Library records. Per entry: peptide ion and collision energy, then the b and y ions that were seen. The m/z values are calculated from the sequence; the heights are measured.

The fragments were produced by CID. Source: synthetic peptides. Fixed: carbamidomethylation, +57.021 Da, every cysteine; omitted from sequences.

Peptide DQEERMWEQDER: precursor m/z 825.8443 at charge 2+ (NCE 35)
304.162 : 39 y2,
419.188 : 2 y3,
488.203 : 2 b7 2+,
547.247 : 7 y4,
575.259 : 11 y8 2+,
639.780 : 22 y9 2+,
658.279 : 5 b5,
674.267 : 17 b10 2+,
676.290 : 12 y5,
704.302 : 2 y10 2+,
768.331 : 100 y11 2+,
789.320 : 5 b6,
862.369 : 5 y6,
975.399 : 9 b7,
993.409 : 7 y7,
1104.442 : 14 b8,
1232.500 : 15 b9,
1347.527 : 66 b10,
1476.570 : 6 b11

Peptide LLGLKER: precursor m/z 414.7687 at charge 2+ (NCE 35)
175.119 : 13 y1,
227.175 : 14 b2,
284.197 : 10 b3,
301.685 : 49 y5 2+,
304.162 : 7 y2,
327.713 : 6 b6 2+,
358.227 : 54 y6 2+,
397.281 : 23 b4,
432.257 : 19 y3,
525.376 : 1 b5,
545.341 : 6 y4,
602.362 : 100 y5,
654.419 : 4 b6,
715.446 : 5 y6

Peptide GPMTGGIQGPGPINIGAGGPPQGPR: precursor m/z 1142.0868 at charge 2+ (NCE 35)
329.193 : 2 y3,
444.191 : 1 b5,
457.252 : 2 y4,
501.213 : 3 b6,
554.305 : 5 y5,
614.297 : 6 b7,
651.357 : 32 y6,
665.865 : 1 y14 2+,
708.379 : 18 y7,
742.355 : 19 b8,
742.902 : 8 y16 2+,
765.400 : 43 y8,
771.413 : 12 y17 2+,
799.377 : 8 b9,
835.442 : 6 y18 2+,
836.437 : 22 y9,
891.984 : 3 y19 2+,
893.459 : 100 y10,
896.429 : 2 b10,
920.495 : 6 y20 2+,
949.006 : 11 y21 2+,
953.451 : 4 b11,
999.529 : 11 y22 2+,
1006.543 : 34 y11,
1050.504 : 1 b12,
1065.050 : 2 y23 2+,
1120.586 : 51 y12,
1163.588 : 12 b13,
1233.670 : 3 y13,
1277.631 : 10 b14,
1330.723 : 28 y14,
1387.744 : 12 y15,
1390.715 : 23 b15,
1447.736 : 4 b16,
1484.797 : 77 y16,
1518.773 : 10 b17,
1541.818 : 100 y17,
1575.795 : 4 b18,
1632.816 : 9 b19,
1669.877 : 26 y18,
1782.961 : 2 y19,
1839.982 : 1 y20,
1897.004 : 2 y21,
1954.980 : 3 b22

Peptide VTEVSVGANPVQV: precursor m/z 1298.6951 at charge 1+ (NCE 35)
429.234 : 2 b4,
442.266 : 16 y4,
516.266 : 2 b5,
556.309 : 35 y5,
615.335 : 4 b6,
627.346 : 7 y6,
672.356 : 3 b7,
684.367 : 61 y7,
743.393 : 6 b8,
783.436 : 35 y8,
857.436 : 79 b9,
870.468 : 44 y9,
954.489 : 8 b10,
969.536 : 18 y10,
1053.557 : 56 b11,
1098.579 : 11 y11,
1181.616 : 100 b12

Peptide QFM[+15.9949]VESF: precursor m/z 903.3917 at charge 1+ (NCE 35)
276.134 : 9 b2,
382.161 : 3 y3,
423.170 : 32 b3,
481.229 : 5 y4,
522.238 : 41 b4,
628.265 : 24 y5,
651.281 : 100 b5,
738.313 : 94 b6,
775.333 : 3 y6

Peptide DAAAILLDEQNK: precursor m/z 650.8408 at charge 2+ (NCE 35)
187.071 : 2 b2,
258.108 : 11 b3,
261.156 : 6 y2,
329.146 : 23 b4,
373.688 : 3 y6 2+,
389.214 : 12 y3,
430.230 : 19 y7 2+,
442.230 : 35 b5,
486.772 : 2 y8 2+,
518.257 : 15 y4,
522.290 : 4 y9 2+,
555.314 : 41 b6,
557.809 : 22 y10 2+,
593.327 : 5 y11 2+,
633.284 : 100 y5,
668.398 : 36 b7,
746.368 : 50 y6,
783.425 : 11 b8,
859.452 : 63 y7,
912.467 : 14 b9,
972.536 : 20 y8,
1040.526 : 10 b10,
1043.573 : 5 y9,
1114.610 : 1 y10,
1154.569 : 9 b11

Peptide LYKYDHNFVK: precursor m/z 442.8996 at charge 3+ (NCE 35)
147.113 : 4 y1,
246.181 : 1 y2,
277.155 : 9 b2,
322.679 : 14 y5 2+,
342.174 : 2 b5 2+,
380.193 : 1 y6 2+,
393.250 : 4 y3,
405.250 : 5 b3,
410.703 : 8 b6 2+,
461.725 : 10 y7 2+,
467.725 : 5 b7 2+,
507.293 : 10 y4,
525.772 : 100 y8 2+,
541.259 : 9 b8 2+,
568.313 : 2 b4,
590.793 : 17 b9 2+,
607.304 : 51 y9 2+,
644.352 : 4 y5,
683.340 : 4 b5,
759.378 : 2 y6,
922.442 : 6 y7

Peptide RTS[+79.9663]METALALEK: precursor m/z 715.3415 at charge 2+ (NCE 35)
258.156 : 11 b2,
276.155 : 6 y2,
373.226 : 1 y7 2+,
389.239 : 8 y3,
429.165 : 1 b7 2+,
460.277 : 11 y4,
485.707 : 2 b8 2+,
503.268 : 2 y9 2+,
521.225 : 4 b9 2+,
556.195 : 3 b4,
573.361 : 13 y5,
577.767 : 4 b10 2+,
586.767 : 3 y10 2+,
642.289 : 7 b11 2+,
644.398 : 100 y6,
685.237 : 12 b5,
745.445 : 11 y7,
857.322 : 5 b7,
874.488 : 7 y8,
970.406 : 10 b8,
1005.529 : 12 y9,
1041.443 : 9 b9,
1154.528 : 6 b10,
1172.527 : 5 y10,
1283.570 : 10 b11